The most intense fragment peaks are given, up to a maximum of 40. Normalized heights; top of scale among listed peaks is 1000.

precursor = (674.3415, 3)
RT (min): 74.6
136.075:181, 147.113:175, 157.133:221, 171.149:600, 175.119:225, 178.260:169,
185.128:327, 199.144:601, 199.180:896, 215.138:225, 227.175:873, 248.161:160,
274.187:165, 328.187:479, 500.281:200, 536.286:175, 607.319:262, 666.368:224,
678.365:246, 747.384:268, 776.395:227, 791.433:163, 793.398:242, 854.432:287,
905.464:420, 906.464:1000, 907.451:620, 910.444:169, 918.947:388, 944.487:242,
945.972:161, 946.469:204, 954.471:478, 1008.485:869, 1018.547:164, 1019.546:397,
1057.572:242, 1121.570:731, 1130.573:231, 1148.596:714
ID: IAENTELHSHIFEPEVR
Confidence: fairly high, 90%
Modifications: none
Molecular formula: C89H137N25O29
Theoretical neutral mass: 2020.0014 Da
Intensity explained: 18%
Bond coverage: 7 of 16
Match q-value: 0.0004
Cleavage: one end was not made by the enzyme
Order taken from the database: N4-I11, F12-E13, P14-E15
Peaks accounted for:
136.075:181 none, 147.113:175 none, 157.133:221 a2, 171.149:600 none, 175.119:225 y1, 178.260:169 none,
185.128:327 b2, 199.144:601 none, 199.180:896 none, 215.138:225 none, 227.175:873 none, 248.161:160 none,
274.187:165 y2, 328.187:479 none, 500.281:200 y4, 536.286:175 none, 607.319:262 none, 666.368:224 none,
678.365:246 none, 747.384:268 none, 776.395:227 y6, 791.433:163 none, 793.398:242 none, 854.432:287 y14++,
905.464:420 none, 906.464:1000 none, 907.451:620 none, 910.444:169 y15-NH3++, 918.947:388 y15++, 944.487:242 none,
945.972:161 none, 946.469:204 none, 954.471:478 y16++, 1008.485:869 none, 1018.547:164 none, 1019.546:397 none,
1057.572:242 none, 1121.570:731 none, 1130.573:231 none, 1148.596:714 none

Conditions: The protease here was trypsin. The fragmentation method was HCD.